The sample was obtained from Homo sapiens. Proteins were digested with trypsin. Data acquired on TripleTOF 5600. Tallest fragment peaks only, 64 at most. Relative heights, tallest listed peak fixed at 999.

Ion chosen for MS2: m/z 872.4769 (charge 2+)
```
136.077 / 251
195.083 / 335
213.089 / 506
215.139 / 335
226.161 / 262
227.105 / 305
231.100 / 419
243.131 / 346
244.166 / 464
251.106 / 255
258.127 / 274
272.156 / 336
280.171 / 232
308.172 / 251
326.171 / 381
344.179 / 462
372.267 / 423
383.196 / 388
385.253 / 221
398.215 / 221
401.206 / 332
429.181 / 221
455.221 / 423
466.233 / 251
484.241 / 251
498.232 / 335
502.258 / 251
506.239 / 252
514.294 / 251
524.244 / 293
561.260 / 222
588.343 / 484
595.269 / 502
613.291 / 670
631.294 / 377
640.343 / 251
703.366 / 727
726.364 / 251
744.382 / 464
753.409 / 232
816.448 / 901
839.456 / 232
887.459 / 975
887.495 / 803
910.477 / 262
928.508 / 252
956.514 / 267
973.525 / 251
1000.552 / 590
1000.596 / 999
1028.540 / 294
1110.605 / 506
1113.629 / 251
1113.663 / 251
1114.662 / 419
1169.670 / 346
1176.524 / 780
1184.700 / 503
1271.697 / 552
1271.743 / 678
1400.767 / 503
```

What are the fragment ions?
{"y_7": 816.448, "y_8": 887.495, "y_6": 703.366, "y_12": 1271.743, "b_6-H2O": 613.291, "y_9": 1000.552, "b_2-H2O": 213.089, "y_13": 1400.767, "y_11": 1184.700, "y_5": 588.343, "y_2": 244.166, "b_7": 744.382, "b_3": 344.179, "b_4-H2O": 455.221, "y_3": 372.267, "b_2": 231.100, "b_3-H2O": 326.171, "b_6": 631.294, "int. TL": 215.139, "int. LESA": 401.206, "b_9-H2O": 910.477, "b_9": 928.508, "b_7-H2O": 726.364, "y_10": 1113.663, "b_8-H2O": 839.456}

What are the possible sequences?
1) ETLESALIALDSEKPK (99%)

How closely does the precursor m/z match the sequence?
The error is +5.2 ppm relative to the theoretical m/z of 872.4724.